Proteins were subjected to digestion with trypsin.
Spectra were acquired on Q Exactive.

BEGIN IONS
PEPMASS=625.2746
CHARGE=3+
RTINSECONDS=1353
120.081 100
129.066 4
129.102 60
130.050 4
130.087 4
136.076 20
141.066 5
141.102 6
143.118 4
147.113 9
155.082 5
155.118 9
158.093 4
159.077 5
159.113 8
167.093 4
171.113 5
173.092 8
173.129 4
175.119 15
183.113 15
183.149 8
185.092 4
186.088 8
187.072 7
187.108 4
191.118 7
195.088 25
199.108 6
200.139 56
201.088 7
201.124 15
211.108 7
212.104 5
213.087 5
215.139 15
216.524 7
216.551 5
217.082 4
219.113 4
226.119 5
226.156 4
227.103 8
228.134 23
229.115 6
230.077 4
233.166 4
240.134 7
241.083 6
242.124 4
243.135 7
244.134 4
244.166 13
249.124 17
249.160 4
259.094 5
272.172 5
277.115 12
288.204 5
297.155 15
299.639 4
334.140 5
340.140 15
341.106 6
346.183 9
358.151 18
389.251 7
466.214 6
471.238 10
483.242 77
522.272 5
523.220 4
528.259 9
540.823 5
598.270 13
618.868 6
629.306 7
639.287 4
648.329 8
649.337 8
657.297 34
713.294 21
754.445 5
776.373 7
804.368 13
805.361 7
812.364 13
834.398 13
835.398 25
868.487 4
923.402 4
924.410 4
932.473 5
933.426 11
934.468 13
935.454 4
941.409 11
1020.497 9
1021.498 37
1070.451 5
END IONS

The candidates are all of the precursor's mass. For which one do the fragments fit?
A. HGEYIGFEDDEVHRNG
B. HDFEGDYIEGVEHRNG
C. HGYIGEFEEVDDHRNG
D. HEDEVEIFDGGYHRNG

Option C. Matched b and y ion counts: 9 for A, 3 for B, 15 for C and 4 for D.

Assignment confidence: 99%
Fragment annotation: imm F = 120.08, y4 = 483.24, b6 = 657.30, b2 = 195.09, y6 = 713.29, imm Y = 136.08, b3 = 358.15, b3-H2O = 340.14, y7 = 812.36, y5 = 598.27, b7 = 804.37, y8 = 941.41, b4 = 471.24, b5 = 528.26, y3 = 346.18, a7 = 776.37, a6 = 629.31, y4-NH3 = 466.21, y9 = 1070.45, int GEF = 334.14, y8-H2O 13C = 924.41, y5^2 = 299.64, b6-H2O = 639.29, a2 = 167.09, y4^2 = 242.12, y8-H2O = 923.40